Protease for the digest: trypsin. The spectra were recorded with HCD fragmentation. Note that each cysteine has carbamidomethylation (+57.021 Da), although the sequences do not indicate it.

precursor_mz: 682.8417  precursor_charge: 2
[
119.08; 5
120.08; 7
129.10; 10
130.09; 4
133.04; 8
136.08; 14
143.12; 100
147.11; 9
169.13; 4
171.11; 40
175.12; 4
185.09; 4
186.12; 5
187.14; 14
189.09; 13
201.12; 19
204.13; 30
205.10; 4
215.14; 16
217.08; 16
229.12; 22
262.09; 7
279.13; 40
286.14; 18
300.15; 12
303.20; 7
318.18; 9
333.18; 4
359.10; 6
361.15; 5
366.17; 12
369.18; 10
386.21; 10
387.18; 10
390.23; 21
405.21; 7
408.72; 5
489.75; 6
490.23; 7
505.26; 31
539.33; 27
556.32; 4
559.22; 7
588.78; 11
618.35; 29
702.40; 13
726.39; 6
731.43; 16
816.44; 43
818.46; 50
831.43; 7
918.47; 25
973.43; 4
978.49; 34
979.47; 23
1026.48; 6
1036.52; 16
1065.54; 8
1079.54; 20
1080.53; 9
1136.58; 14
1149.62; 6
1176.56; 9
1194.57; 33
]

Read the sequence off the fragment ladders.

Charge 2+ and m/z 682.8417 put the neutral mass of the precursor at 1363.669 Da.

The y series is read from the C-terminus and starts from water plus a proton (19.018):
y1 147.11: +128.09 = K
y2 204.13: +57.02 = G
y3 303.20: +99.07 = V
y4 390.23: +87.03 = S
y5 505.26: +115.03 = D
y6 618.35: +113.09 = L/I
y7 731.43: +113.08 = L/I
y8 818.46: +87.03 = S
y9 978.49: +160.03 = C(+57.02)
y10 1079.54: +101.05 = T
y11 1194.57: +115.03 = D
From: last y ion; to: whole peptide (MH+); difference: 170.11 = maybe A + V, or G + L/I; order not shown

b series, N-terminal end first, starting from the mass of a proton (1.007):
b2 171.11: +170.10 = maybe A + V, or G + L/I; order not shown
b3 286.14: +115.03 = D
b4 387.18: +101.04 = T

Reading, N- to C-terminus: {170.10}DTCSLLDSVGK (unresolved stretches are given as masses). Any L could be I.

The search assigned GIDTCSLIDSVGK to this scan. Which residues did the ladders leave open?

170.10 = GI (calculated 170.106)
Total: 1363.665 Da calculated, 1363.669 Da from the precursor.

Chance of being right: 99%
Ions assigned: y1-H2O at 129.10, y1-NH3 at 130.09, imm. C(cam) at 133.04, a2 at 143.12, y1 at 147.11, b2 at 171.11, y2-H2O at 186.12, internal-DT-CO at 189.09, internal-SL at 201.12, y2 at 204.13, internal-DT at 217.08, internal-ID at 229.12, internal-TC at 262.09, b3 at 286.14, y3 at 303.20, internal-CSL at 361.15, b4-H2O at 369.18, b4 at 387.18, y4 at 390.23, y9^2 at 489.75, y5 at 505.26, y11-H2O^2 at 588.78, y6 at 618.35, y7 at 731.43, y8 at 818.46, y9 at 978.49, y10 at 1079.54, y11-H2O at 1176.56, y11 at 1194.57